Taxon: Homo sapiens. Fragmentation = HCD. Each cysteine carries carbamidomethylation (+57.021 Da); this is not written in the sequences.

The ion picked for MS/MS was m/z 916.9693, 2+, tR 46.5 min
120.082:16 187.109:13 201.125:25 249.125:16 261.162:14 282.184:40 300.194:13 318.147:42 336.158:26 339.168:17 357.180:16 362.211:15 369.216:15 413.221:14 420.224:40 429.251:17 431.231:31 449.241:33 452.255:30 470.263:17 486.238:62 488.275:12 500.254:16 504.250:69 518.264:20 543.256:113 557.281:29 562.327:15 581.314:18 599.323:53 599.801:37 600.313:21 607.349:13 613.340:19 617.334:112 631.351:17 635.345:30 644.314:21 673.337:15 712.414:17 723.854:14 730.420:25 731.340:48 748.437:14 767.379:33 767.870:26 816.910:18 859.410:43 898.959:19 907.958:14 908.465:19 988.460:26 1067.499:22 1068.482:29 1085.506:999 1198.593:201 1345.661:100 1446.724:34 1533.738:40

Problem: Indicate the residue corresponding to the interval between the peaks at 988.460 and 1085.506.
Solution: With a residue mass of 97.053, proline (P) matches the gap of 97.046.

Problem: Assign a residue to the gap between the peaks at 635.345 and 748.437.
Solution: Gap: 113.092 | Match: leucine or isoleucine (L/I) | Residue mass: 113.084

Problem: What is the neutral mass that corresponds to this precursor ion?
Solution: In daltons, 1831.924, from (m/z − 1.00728) × 2.

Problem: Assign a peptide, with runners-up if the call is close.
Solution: LSVSTFLPEQSSHGTSR
Est. probability: 0.99

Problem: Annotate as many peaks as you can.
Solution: 120.082 F immonium | 187.109 internal-SV | 201.125 b2 | 249.125 internal-TF | 261.162 internal-FL | 282.184 b3-H2O | 300.194 b3 | 318.147 internal-STF-H2O | 336.158 internal-STF | 362.211 internal-TFL | 369.216 b4-H2O | 420.224 y4 | 449.241 internal-STFL | 470.263 b5-H2O | 488.275 b5 | 543.256 y10(2+) | 557.281 y5 | 599.801 y11(2+) | 607.349 a6 | 617.334 b6-H2O | 635.345 b6 | 644.314 y6 | 673.337 y12(2+) | 723.854 y13(2+) | 730.420 b7-H2O | 731.340 y7 | 748.437 b7 | 767.379 y14(2+) | 816.910 y15(2+) | 859.410 y8 | 907.958 precursor-H2O(2+) | 908.465 precursor-NH3(2+) | 988.460 y9 | 1067.499 y10-H2O | 1068.482 y10-NH3 | 1085.506 y10 | 1198.593 y11 | 1345.661 y12 | 1446.724 y13 | 1533.738 y14

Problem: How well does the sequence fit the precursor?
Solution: Computed m/z 916.9605, giving +9.6 ppm error.

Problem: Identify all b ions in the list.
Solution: b2, b3, b5, b6 and b7.

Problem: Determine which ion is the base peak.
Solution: m/z 1085.506 is due to y10, that is, the last 10 residues (PEQSSHGTSR), charge 1+.

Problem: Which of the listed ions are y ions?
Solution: y4, y5, y6, y7, y8, y9, y10, y11, y12, y13, y14 and y15.